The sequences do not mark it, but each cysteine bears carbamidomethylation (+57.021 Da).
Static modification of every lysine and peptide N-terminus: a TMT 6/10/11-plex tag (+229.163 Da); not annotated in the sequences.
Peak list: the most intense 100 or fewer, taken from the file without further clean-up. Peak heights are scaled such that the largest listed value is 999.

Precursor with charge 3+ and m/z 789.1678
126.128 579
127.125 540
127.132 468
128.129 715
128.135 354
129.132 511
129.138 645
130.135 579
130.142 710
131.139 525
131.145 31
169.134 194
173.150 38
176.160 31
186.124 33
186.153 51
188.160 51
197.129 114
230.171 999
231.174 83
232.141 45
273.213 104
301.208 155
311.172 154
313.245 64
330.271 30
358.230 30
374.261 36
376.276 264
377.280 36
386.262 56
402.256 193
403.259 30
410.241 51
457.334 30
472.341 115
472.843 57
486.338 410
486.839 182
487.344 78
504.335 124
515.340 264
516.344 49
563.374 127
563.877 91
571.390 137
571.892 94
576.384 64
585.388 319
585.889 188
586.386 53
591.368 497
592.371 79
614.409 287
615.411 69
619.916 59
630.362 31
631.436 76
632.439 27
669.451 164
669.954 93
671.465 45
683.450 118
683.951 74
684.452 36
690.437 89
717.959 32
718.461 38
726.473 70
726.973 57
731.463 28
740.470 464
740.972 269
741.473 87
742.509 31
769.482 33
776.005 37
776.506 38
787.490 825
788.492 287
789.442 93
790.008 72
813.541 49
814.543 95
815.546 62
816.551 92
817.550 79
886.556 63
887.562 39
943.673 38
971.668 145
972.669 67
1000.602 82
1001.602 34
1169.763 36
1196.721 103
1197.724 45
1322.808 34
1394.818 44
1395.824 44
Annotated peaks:
376.276	y(1) +K
504.335	y(2) +Q
591.368	y(3) +S
690.437	y(4) +V
787.490	y(5) +P
886.556	y(6) +V
1000.602	y(7) +N
1196.721	y(9) +PV
1394.818	y(11) +PT
301.208	b(1) +A
402.256	b(2) +T
515.340	b(3) +L
614.409	b(4) +V
971.668	b(5) +K
486.338	b(5)++
1169.763	b(7) +PT
585.388	b(7)++
683.450	b(9)++ +PV
740.470	b(10)++ +N
769.482	y(5)-H2O
576.384	b(7)-H2O++
731.463	b(10)-H2O++
273.213	a(1)
374.261	a(2)
943.673	a(5)
169.134	internal PV-CO
197.129	internal PV
311.172	internal PVN
410.241	internal PVNV
457.334	internal VK
671.465	internal TLVK
230.171	whole tag
126.128	tag reporter
127.125	tag reporter
127.132	tag reporter
128.129	tag reporter
128.135	tag reporter
129.132	tag reporter
129.138	tag reporter
130.135	tag reporter
130.142	tag reporter
131.139	tag reporter
131.145	tag reporter
231.174	whole tag M+1
377.280	y(1) M+1
403.259	b(2) M+1
486.839	b(5)++ M+1
487.344	b(5)++ M+2
516.344	b(3) M+1
585.889	b(7)++ M+1
586.386	b(7)++ M+2
592.371	y(3) M+1
615.411	b(4) M+1
683.951	b(9)++ M+1
684.452	b(9)++ M+2
740.972	b(10)++ M+1
741.473	b(10)++ M+2
788.492	y(5) M+1
887.562	y(6) M+1
972.669	b(5) M+1
1001.602	y(7) M+1
1197.724	y(9) M+1
1395.824	y(11) M+1
Leading candidate: ATLVKPTPVNVPVSQK
Posterior probability: 0.99
Also possible: none
Modified residues: only the fixed ones | Molecular formula: C100[13C]12H192N23[15N]3O28 | Monoisotopic mass: 2364.4713 Da | Intensity explained: 85% | Organism: Mus musculus

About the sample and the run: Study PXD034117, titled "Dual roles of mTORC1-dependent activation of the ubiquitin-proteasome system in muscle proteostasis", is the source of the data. The sample was taken from Mus musculus. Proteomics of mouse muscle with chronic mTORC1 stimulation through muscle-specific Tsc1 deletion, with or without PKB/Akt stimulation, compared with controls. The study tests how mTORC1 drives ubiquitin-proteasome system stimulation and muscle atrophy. Experimental condition: material: skeletal muscle. Digestion protease: trypsin. The measurements were made on Q Exactive HF.